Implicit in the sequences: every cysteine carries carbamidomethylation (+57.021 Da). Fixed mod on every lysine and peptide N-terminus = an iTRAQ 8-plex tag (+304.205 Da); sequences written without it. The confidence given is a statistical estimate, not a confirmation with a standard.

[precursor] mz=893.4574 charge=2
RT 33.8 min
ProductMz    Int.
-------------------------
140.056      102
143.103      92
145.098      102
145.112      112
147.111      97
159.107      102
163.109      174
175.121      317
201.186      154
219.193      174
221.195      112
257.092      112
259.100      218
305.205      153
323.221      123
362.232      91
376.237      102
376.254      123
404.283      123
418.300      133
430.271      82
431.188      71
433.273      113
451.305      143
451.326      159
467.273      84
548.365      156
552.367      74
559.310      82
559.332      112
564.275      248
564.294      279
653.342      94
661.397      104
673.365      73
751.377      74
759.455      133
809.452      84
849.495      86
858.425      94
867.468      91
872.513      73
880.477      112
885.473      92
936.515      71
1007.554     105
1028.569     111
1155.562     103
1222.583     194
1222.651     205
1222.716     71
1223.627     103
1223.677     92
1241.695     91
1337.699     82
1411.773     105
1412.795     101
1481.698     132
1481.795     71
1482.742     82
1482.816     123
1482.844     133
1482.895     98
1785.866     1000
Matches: {"GSN[Deamidated]GSAASAFIETLR": "firm, 98%"}
Formula: C69[13C]7H124N21[15N]O27
Calculated mass: 1784.9211 Da
Share of listed intensity explained: 16%
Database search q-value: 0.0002
Measured neutral mass: 1784.900 Da
Order not shown by the fragments: S2-N3, G4-A6, A9-F10, I11-L14
Fragment ions:
* 175.12 = y1
* 564.29 = b3
* 1222.65 = y12
* 1481.70 = b13-NH3
* 1007.55 = y9
* 1155.56 = b10
* 362.23 = b1
* 849.50 = y7
* 936.52 = y8

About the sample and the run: The sample was prepared from Arachis hypogaea. Conditions of this sample: run type: fraction series; material: shell; extract: high-pH reversed-phase peptide fraction; itraq channels: mixed treatment conditions. Digestion: trypsin. The mass spectrometer was TripleTOF 5600.